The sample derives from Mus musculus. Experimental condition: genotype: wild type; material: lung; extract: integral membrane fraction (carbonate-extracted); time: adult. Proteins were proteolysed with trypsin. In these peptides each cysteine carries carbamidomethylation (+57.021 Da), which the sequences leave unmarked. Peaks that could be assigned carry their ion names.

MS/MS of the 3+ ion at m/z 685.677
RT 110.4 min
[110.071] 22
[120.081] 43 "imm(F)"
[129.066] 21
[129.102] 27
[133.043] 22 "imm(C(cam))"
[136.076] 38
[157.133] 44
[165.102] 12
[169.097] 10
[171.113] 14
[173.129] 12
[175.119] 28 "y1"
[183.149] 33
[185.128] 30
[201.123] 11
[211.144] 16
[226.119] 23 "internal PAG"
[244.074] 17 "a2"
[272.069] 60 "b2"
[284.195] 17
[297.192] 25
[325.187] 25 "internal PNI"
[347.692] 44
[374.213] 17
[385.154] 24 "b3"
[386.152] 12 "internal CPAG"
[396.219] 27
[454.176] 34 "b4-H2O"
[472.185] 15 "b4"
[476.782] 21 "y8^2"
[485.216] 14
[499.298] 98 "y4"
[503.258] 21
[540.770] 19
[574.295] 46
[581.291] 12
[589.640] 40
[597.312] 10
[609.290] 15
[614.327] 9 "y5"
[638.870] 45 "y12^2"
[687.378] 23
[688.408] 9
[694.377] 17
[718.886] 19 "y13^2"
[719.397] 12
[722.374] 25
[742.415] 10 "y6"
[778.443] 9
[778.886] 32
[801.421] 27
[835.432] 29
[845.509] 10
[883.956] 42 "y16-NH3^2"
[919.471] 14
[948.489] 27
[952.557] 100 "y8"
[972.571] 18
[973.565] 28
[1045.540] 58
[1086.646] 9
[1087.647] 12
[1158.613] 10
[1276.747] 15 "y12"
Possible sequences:
#1 [-17.0265]-QCLSFCPAGVPIKDPNIR (0.99)
Modifications: cyclisation to pyroglutamate on the N-terminus | Chemical formula: C90H143N25O26S2 | Intensity explained: 41% | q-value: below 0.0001 | Protein match: Lymphocyte antigen 6C2 (Ly6c2, P0CW03) | Position in protein: 73-90 | Species: Mus musculus | Precursor neutral mass: 2054.009 Da | Order not shown by the fragments: Q1-C2, P7-V10, P11-I12, P15-I17